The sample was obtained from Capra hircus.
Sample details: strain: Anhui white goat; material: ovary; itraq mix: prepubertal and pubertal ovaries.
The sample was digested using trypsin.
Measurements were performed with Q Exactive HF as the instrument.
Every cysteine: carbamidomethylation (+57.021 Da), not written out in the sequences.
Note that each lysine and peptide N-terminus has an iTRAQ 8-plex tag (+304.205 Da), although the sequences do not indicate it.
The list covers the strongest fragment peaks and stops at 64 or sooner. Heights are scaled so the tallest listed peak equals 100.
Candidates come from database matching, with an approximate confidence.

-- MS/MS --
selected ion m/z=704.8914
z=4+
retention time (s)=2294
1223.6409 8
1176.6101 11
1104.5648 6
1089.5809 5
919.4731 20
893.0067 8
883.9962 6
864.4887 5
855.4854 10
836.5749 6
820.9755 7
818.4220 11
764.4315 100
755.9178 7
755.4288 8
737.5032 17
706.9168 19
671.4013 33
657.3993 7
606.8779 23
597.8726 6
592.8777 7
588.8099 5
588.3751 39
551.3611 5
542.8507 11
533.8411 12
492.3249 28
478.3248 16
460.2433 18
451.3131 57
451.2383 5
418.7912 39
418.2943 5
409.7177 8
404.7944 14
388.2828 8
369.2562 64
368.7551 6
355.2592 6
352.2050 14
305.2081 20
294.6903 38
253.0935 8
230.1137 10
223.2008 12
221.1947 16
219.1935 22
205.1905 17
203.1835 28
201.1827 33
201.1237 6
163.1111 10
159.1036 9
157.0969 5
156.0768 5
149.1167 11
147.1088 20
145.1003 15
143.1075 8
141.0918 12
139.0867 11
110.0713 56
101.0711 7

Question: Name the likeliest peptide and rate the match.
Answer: KVFTQEADLSGITDDHK
Posterior probability: 99%

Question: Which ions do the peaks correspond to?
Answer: y1+ +K at 451.31, y2+ +H at 588.38, y2++ at 294.69, y3++ +D at 352.21, y4+ +D at 818.42, y4++ at 409.72, y5+ +T at 919.47, y5++ at 460.24, y7+ +GI at 1089.58, y8+ +S at 1176.61, y8++ at 588.81, b1+ +K at 737.50, b1++ at 369.26, b2+ +V at 836.57, b2++ at 418.79, b3++ +F at 492.32, b4++ +T at 542.85, b5++ +Q at 606.88, b6++ +E at 671.40, b7++ +A at 706.92, b8++ +D at 764.43, b9++ +L at 820.98, b10++ +S at 864.49, b11++ +G at 893.01, y5-H2O++ at 451.24, b4-H2O++ at 533.84, b5-H2O++ at 597.87, b8-H2O++ at 755.43, b8-NH3++ at 755.92, b10-H2O++ at 855.49, b11-H2O++ at 884.00, internal LS at 201.12, internal TQ at 230.11, internal DH at 253.09, imm(Q) at 101.07, imm(H) at 110.07